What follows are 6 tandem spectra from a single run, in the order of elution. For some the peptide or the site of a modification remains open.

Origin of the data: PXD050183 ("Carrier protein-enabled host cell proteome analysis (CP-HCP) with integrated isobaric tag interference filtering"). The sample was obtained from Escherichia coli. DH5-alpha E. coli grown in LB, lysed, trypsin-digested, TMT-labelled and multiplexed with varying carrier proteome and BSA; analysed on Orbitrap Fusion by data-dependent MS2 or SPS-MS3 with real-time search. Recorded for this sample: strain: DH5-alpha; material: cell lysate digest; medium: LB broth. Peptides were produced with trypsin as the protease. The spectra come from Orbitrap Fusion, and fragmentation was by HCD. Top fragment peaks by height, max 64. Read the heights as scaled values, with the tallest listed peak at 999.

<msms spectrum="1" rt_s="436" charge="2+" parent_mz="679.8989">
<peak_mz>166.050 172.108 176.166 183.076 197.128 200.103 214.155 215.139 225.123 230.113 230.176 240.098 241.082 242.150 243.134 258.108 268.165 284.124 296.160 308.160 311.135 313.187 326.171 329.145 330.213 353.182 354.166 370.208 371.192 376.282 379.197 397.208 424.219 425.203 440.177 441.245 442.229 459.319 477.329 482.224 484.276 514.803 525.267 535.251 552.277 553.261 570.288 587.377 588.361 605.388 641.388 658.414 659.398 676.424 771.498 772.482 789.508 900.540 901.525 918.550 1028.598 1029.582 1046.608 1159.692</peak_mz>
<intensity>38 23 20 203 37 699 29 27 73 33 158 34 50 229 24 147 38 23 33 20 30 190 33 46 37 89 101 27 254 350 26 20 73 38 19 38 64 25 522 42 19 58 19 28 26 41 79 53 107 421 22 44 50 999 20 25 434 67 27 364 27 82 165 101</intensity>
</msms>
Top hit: AQLQEIAQTK(+229.16) (0.99)
PTMs: a TMT 6/10/11-plex tag on K10
Molecular formula: C56[13C]4H104N15[15N]O19
Precursor mass error: +4.7 ppm
Intensity explained: 88%
Explained peaks: 376.28 y1 +K(+229.16); 477.33 y2 +T; 605.39 y3 +Q; 676.42 y4 +A; 789.51 y5 +I; 918.55 y6 +E; 1046.61 y7 +Q; 1159.69 y8 +L; 200.10 b2 +AQ; 313.19 b3 +L; 441.25 b4 +Q; 570.29 b5 +E; 459.32 y2-H2O; 587.38 y3-H2O; 588.36 y3-NH3; 658.41 y4-H2O; 659.40 y4-NH3; 771.50 y5-H2O; 772.48 y5-NH3; 900.54 y6-H2O; 901.53 y6-NH3; 1028.60 y7-H2O; 1029.58 y7-NH3; 514.80 y7-H2O 2+; 183.08 b2-NH3; 296.16 b3-NH3; 424.22 b4-NH3; 552.28 b5-H2O; 553.26 b5-NH3; 172.11 a2; 214.16 int. QL-CO; 215.14 int. EI-CO; 225.12 int. EI-H2O; 230.11 int. QT; 240.10 int. QE-H2O; 242.15 int. QL; 243.13 int. EI; 258.11 int. QE; 353.18 int. LQE-H2O; 370.21 int. QLQ; 371.19 int. LQE; 442.23 int. QEIA; 484.28 int. LQEI

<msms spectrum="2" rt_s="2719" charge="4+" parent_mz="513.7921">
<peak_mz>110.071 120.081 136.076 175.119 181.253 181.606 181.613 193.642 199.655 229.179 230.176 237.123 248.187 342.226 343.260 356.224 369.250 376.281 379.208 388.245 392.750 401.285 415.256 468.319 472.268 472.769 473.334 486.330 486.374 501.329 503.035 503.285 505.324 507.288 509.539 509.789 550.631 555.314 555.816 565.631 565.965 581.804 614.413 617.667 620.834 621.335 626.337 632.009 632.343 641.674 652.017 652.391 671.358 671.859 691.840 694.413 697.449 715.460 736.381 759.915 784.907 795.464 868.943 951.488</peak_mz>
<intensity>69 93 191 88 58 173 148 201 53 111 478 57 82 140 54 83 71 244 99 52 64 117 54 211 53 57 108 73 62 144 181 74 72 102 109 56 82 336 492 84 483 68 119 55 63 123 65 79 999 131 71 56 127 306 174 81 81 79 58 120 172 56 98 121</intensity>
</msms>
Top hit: unassigned

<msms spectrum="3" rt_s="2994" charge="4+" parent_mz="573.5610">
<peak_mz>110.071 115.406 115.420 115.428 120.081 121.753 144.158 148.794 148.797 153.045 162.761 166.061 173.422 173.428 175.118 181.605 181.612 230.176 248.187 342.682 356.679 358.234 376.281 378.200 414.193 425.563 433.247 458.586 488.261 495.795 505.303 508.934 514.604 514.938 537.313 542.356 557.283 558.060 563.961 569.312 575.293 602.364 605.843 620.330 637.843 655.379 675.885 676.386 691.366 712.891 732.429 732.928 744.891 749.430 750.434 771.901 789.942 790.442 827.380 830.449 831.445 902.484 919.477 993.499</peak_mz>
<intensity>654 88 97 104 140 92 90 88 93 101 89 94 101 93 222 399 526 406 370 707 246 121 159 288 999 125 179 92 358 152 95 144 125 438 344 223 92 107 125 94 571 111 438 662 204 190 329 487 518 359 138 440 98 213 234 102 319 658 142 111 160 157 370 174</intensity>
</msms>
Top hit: (+229.16)-EESHDIK(+229.16)EDFSNLIR via the M+1 peak (0.99)
PTMs: a TMT 6/10/11-plex tag on the N-terminus and a TMT 6/10/11-plex tag on K7
Molecular formula: C94[13C]8H162N24[15N]2O33
Intensity explained: 45%
Explained peaks: 175.12 y1 +R; 602.36 y5; 749.43 y6 +F; 993.50 y8 +ED; 675.89 y9 2+ +K(+229.16); 732.43 y10 2+ +I; 789.94 y11 2+ +D; 488.26 b2 +(+229.16)-EE; 575.29 b3 +S; 356.68 b4 2+ +H; 827.38 b5 +D; 414.19 b5 2+; 433.25 b7 3+ +IK(+229.16); 514.60 b9 3+ +ED; 557.28 b3-H2O; 110.07 Imm-H; 120.08 Imm-F; 514.94 b9 3+ M+1; 676.39 y9 2+ M+1; 732.93 y10 2+ M+1; 750.43 y6 M+1; 790.44 y11 2+ M+1

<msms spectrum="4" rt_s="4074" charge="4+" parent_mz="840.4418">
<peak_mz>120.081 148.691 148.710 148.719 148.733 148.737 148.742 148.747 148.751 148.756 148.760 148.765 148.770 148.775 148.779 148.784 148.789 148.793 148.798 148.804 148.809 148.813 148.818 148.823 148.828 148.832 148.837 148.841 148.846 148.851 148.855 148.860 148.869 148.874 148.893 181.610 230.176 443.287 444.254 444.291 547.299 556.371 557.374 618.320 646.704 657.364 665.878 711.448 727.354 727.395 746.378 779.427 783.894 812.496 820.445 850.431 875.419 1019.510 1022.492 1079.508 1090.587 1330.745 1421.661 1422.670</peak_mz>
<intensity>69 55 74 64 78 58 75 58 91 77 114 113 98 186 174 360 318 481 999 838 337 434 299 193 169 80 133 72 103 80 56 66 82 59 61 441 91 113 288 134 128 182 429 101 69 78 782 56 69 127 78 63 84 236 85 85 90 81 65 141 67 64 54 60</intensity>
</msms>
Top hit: (+229.16)-EDRLDK(+229.16)DPPDLIAGADVGFEQGGEVTR via the M+1 peak (0.90)
PTMs: a TMT 6/10/11-plex tag on the N-terminus and a TMT 6/10/11-plex tag on K6
Molecular formula: C139[13C]8H235N37[15N]2O50
Intensity explained: 21%
Explained peaks: 618.32 y6; 746.38 y7 +Q; 875.42 y8 +E; 1022.49 y9 +F; 1079.51 y10 +G; 1421.66 y14; 1330.75 b7; 665.88 b7 2+; 444.25 b7 3+; 820.45 b10 2+ +PPD; 547.30 b10 3+; 1090.59 b16 2+; 727.40 b16 3+; 779.43 b18 3+ +VG; 657.36 b7-NH3 2+; 120.08 Imm-F; 1422.67 y14 M+1

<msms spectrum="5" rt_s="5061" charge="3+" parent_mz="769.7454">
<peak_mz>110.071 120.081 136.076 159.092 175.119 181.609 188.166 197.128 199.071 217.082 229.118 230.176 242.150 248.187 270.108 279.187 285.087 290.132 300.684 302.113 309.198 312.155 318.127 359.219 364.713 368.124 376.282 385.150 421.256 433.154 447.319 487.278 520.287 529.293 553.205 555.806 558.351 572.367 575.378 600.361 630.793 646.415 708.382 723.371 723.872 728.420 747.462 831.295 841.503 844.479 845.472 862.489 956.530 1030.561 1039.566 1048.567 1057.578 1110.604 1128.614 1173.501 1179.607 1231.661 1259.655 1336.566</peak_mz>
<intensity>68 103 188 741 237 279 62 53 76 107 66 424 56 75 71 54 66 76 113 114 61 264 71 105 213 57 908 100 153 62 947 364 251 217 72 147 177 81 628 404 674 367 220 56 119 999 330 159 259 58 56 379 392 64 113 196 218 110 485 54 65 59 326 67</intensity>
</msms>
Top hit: (+229.16)-EQLQLDTAMWDTAQAK(+229.16) (0.99)
PTMs: a TMT 6/10/11-plex tag on the N-terminus and a TMT 6/10/11-plex tag on K16
Molecular formula: C95[13C]8H165N23[15N]2O32S
Precursor mass error: +7.0 ppm
Intensity explained: 66%
Termini: one end was not made by the enzyme
Explained peaks: 376.28 y1 +K(+229.16); 447.32 y2 +A; 575.38 y3 +Q; 646.42 y4 +A; 747.46 y5 +T; 862.49 y6 +D; 1048.57 y7 +W; 1179.61 y8 +M; 359.22 b1 +(+229.16)-E; 487.28 b2 +Q; 600.36 b3 +L; 728.42 b4 +Q; 841.50 b5 +L; 956.53 b6 +D; 1057.58 b7 +T; 1128.61 b8 +A; 1259.66 b9 +M; 558.35 y3-NH3; 844.48 y6-H2O; 845.47 y6-NH3; 1030.56 y7-H2O; 1039.57 b7-H2O; 1110.60 b8-H2O; 572.37 a3; 1231.66 a9; 199.07 int. DT-H2O; 217.08 int. DT; 229.12 int. LD; 242.15 int. QL; 290.13 int. MW-CO; 302.11 int. WD; 318.13 int. MW; 159.09 Imm-W

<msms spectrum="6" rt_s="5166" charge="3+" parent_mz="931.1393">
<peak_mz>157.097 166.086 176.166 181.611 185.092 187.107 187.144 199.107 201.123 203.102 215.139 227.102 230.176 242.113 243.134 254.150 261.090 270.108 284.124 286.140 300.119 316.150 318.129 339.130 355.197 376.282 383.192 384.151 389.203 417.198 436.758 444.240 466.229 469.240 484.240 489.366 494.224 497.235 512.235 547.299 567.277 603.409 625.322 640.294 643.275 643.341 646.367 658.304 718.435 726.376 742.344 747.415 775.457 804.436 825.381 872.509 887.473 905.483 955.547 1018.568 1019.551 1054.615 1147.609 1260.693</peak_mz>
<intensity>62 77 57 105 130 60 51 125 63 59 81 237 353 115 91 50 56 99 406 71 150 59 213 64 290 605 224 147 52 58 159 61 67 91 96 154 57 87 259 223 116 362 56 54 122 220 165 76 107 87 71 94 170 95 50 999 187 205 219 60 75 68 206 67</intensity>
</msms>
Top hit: TTDVTGTIELPEGVEMVM(+15.99)PGDNIK(+229.16) (0.85); else another sequence or form (0.15)
PTMs: oxidation on M18 and a TMT 6/10/11-plex tag on K24
Molecular formula: C116[13C]4H200N27[15N]O43S2
Precursor mass error: +3.2 ppm
Intensity explained: 55%
Explained peaks: 376.28 y1 +K(+229.16); 489.37 y2 +I; 603.41 y3 +N; 718.44 y4 +D; 775.46 y5 +G; 872.51 y6 +P; 436.76 y6 2+; 1019.55 y7 +M(+15.99); 625.32 y9 2+ +MV; 203.10 b2 +TT; 318.13 b3 +D; 417.20 b4 +V; 955.55 y7-CH4SO; 1054.62 y8-CH4SO; 185.09 b2-H2O; 300.12 b3-H2O; 658.30 b7-H2O; 389.20 a4; 270.11 int. PGD; 284.12 int. PEG; 286.14 int. EGV; 316.15 int. TDV; 383.19 int. PEGV; 384.15 int. PGDN; 497.24 int. PGDNI; 512.24 int. PEGVE; 643.28 int. PEGVEM